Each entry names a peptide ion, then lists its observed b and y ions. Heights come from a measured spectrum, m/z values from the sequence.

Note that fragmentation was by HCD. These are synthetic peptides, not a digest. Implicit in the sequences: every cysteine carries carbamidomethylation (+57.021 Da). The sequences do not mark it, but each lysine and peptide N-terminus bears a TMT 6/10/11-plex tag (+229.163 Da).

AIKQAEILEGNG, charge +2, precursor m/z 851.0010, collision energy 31
190.082 3 y2
247.104 2 y3
301.207 6 b1
376.146 2 y4
414.291 5 b2
489.230 4 y5
550.347 70 b6^2+
602.314 2 y6
606.889 79 b7^2+
663.431 78 b8^2+
727.953 100 b9^2+
756.464 40 b10^2+
771.549 5 b3
813.485 34 b11^2+
899.608 5 b4
970.645 6 b5
1099.688 19 b6
1212.772 13 b7
1287.711 5 y10
1325.856 8 b8
1400.795 3 y11
1454.898 4 b9
1511.920 2 b10

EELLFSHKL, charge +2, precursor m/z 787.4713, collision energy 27
359.213 21 b1
488.255 33 b2
489.360 29 y2
601.339 29 b3
626.419 29 y3
713.451 33 y4
714.424 37 b4
721.924 100 b8^2+
860.519 38 y5
861.492 35 b5
948.524 17 b6
973.603 21 y6
1085.583 11 b7
1086.687 16 y7
1215.730 11 y8

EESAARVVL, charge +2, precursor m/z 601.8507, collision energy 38
132.102 5 y1
231.170 16 y2
359.213 21 b1
437.235 100 b6^2+
486.340 2 y4
486.769 25 b7^2+
488.255 22 b2
536.303 39 b8^2+
557.377 3 y5
575.287 17 b3
628.414 6 y6
646.325 53 b4
715.446 22 y7
717.362 22 b5
844.489 23 y8

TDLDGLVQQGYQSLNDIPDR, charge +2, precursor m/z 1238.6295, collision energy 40
175.119 62 y1
290.146 3 y2
331.218 14 b1
387.199 38 y3
446.245 80 b2
500.283 100 y4
559.329 13 b3
615.310 6 y5
674.356 81 b4
729.353 5 y6
731.377 44 b5
842.437 4 y7
844.461 49 b6
929.469 8 y8
943.530 32 b7
1057.527 4 y9
1071.588 16 b8
1199.647 8 b9
1220.591 4 y10
1256.668 5 b10
1277.612 10 y11
1405.671 5 y12
1419.732 3 b11
1533.729 6 y13
1547.790 2 b12
1632.798 5 y14
1802.903 12 y16

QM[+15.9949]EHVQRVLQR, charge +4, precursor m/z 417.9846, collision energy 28
175.119 8 y1
303.178 7 y2
336.219 2 y5^2+
345.877 35 y8^3+
358.229 19 b1
385.536 7 b7^3+
386.186 20 b4^2+
388.891 4 y9^3+
400.248 48 y6^2+
416.262 13 y3
435.721 4 b5^2+
437.903 2 y10^3+
449.783 100 y7^2+
456.254 2 b9^3+
498.940 7 b10^3+
499.750 3 b6^2+
505.264 15 b2
515.330 5 y4
518.312 55 y8^2+
582.833 7 y9^2+
634.307 7 b3
656.351 2 y10^2+
771.366 1 b4